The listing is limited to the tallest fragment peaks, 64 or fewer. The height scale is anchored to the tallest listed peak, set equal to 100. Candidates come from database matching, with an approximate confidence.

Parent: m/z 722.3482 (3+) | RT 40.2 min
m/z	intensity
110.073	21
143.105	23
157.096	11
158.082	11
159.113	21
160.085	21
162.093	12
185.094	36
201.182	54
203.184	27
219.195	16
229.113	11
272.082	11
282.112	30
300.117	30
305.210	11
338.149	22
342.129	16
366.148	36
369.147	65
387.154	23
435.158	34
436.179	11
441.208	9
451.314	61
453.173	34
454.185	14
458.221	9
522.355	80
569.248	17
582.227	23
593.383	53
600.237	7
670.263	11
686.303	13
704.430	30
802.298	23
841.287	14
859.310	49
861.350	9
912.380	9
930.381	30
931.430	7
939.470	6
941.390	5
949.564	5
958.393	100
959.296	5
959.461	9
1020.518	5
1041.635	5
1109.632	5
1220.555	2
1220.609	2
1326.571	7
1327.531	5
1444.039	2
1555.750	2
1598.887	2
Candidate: [Acetyl]-ADHSFSDGVPSDSVEAAK[iTRAQ8plex], probability 0.90
Error: +0.0 ppm; Intensity explained: 48%; Cleavages seen: 8 of 17; Protein match: Nucleosome assembly protein 1-like 4 (NAP1L4, Q99733); Organism: Homo sapiens; Observed mass: 2164.023 Da; Order taken from the database: A1-S4, S6-D7, P10-E15
Peak identities: 110.073: imm. H, 157.096: GV internal, 300.117: PSD internal, 305.210: whole tag, 338.149: a3, 435.158: b4-18, 451.314: y1, 453.173: b4, 522.355: y2, 582.227: b5-18, 593.383: y3, 600.237: b5, 704.430: y4-18, 802.298: b7, 859.310: b8, 958.393: b9

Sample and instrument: Species sampled: Homo sapiens. Sample conditions: strain: Calu-3; material: cells. Enzyme: trypsin. Mass spectrometer used: TripleTOF 5600.